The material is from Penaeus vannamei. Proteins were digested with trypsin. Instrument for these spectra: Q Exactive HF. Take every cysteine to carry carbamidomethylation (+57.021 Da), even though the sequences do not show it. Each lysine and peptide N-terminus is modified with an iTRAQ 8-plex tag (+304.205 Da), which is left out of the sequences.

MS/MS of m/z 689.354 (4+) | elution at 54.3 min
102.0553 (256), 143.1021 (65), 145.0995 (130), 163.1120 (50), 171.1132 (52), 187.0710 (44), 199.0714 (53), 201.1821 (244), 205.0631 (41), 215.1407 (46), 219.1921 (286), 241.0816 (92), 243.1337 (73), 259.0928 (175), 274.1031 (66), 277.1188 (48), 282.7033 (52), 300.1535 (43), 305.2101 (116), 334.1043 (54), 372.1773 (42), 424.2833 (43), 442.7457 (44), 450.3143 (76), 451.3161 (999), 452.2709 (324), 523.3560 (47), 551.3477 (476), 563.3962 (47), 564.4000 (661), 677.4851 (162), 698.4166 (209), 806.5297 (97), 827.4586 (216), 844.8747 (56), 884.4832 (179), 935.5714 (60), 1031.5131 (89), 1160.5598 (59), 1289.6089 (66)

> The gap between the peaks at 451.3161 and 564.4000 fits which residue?
The interval measures 113.0839 and matches leucine or isoleucine (L/I), residue mass 113.0841.

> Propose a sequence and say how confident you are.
{"FVFEGM(ox)EESGSEGLEELLK": "99%"}

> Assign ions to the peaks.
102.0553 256 Imm-E
143.1021 65 ?
145.0995 130 ?
163.1120 50 ?
171.1132 52 int. GL
187.0710 44 int. EG
199.0714 53 ?
201.1821 244 ?
205.0631 41 int. GM(ox)
215.1407 46 int. LE-CO
219.1921 286 ?
241.0816 92 int. EE-H2O
243.1337 73 int. LE
259.0928 175 int. EE
274.1031 66 int. ESG
277.1188 48 int. FE
282.7033 52 y2++
300.1535 43 int. EGL
305.2101 116 tag ion
334.1043 54 int. EGM(ox)
372.1773 42 int. LEE
424.2833 43 a1
442.7457 44 ?
450.3143 76 ?
451.3161 999 y1
452.2709 324 ?
523.3560 47 a2
551.3477 476 b2
563.3962 47 ?
564.4000 661 y2
677.4851 162 y3
698.4166 209 b3
806.5297 97 y4
827.4586 216 b4
844.8747 56 ?
884.4832 179 b5
935.5714 60 y5
1031.5131 89 b6
1160.5598 59 b7
1289.6089 66 b8

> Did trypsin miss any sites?
Zero.